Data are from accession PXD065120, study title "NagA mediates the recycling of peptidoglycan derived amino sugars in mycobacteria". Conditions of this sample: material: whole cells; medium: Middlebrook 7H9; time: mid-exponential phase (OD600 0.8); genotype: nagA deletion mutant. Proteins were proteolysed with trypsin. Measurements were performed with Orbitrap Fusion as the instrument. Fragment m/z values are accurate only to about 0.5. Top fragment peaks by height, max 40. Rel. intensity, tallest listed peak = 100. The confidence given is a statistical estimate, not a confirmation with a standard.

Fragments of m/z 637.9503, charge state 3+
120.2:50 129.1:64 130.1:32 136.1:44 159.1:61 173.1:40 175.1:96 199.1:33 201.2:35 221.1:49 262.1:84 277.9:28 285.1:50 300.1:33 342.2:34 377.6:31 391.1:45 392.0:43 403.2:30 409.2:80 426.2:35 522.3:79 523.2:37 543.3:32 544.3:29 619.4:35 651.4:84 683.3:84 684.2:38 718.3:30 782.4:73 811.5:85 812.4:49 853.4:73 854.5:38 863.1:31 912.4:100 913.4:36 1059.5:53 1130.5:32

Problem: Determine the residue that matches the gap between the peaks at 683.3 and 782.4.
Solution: The gap amounts to 99.1; the matching residue is valine (V) at residue mass 99.1.

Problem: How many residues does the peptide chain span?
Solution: Number of residues: 16.

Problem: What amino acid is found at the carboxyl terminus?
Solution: It is arginine (R).

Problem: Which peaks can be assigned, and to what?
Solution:
- y1 +R, 175.1
- y2 +S, 262.1
- y3 +F, 409.2
- y4 +L, 522.3
- y5 +E, 651.4
- y6 +C(+57.02), 811.5
- y7 +T, 912.4
- y8 +F, 1059.5
- y9 +A, 1130.5
- b2 +M(+15.99)H, 285.1
- b3 +G, 342.2
- b5^2 +PD, 277.9
- b6 +E, 683.3
- b7 +V, 782.4
- b8 +A, 853.4
- Imm-F, 120.2
- y4+i, 523.2
- b6+i, 684.2
- y6+i, 812.4
- b8+i, 854.5
- y7+i, 913.4

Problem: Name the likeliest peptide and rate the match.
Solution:
1) M(+15.99)HGPDEVAFTC(+57.02)ELFSR [firm, 99%]

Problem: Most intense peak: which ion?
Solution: The identity of the m/z 912.4 peak is y7: the last 7 residues (TCELFSR), charge 1+.